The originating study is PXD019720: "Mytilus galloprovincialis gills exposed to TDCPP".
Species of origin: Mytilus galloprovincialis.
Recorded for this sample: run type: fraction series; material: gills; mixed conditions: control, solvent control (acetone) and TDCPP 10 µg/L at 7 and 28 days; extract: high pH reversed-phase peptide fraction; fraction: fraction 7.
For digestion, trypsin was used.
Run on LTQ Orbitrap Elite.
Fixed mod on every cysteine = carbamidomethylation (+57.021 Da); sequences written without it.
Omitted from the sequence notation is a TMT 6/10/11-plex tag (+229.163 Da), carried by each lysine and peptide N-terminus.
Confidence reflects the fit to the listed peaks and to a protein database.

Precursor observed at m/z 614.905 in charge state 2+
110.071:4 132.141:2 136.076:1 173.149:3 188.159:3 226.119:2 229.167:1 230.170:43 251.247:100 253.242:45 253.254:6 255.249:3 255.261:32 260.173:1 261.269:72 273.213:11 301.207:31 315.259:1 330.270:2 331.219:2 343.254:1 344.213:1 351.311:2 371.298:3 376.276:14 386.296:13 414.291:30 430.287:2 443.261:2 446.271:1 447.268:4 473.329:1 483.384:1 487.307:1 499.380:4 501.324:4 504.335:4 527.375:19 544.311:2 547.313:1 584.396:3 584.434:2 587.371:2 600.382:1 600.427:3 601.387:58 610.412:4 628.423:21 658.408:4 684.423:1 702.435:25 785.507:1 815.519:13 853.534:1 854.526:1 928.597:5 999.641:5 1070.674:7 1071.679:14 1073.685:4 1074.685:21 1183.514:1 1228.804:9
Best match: AIITPQK (high)
PTMs: only the fixed ones
Share of listed intensity explained: 46%
Cleavages seen: 6 of 6
From protein: EF-hand domain-containing protein (MGAL_10B052765, A0A8B6EQ50)
Protein positions: 115-121
Species: Mytilus galloprovincialis
Measured neutral mass: 1227.795 Da
Residues whose order the peaks leave open: none
Peak identities: 230.170 -> cleaved tag, 273.213 -> a1, 301.207 -> b1, 376.276 -> y1, 386.296 -> a2, 414.291 -> b2, 487.307 -> y2-NH3, 499.380 -> a3, 504.335 -> y2, 527.375 -> b3, 600.427 -> a4, 601.387 -> y3, 610.412 -> b4-H2O, 628.423 -> b4, 684.423 -> y4-H2O, 702.435 -> y4, 815.519 -> y5, 853.534 -> b6, 928.597 -> y6, 1228.804 -> precursor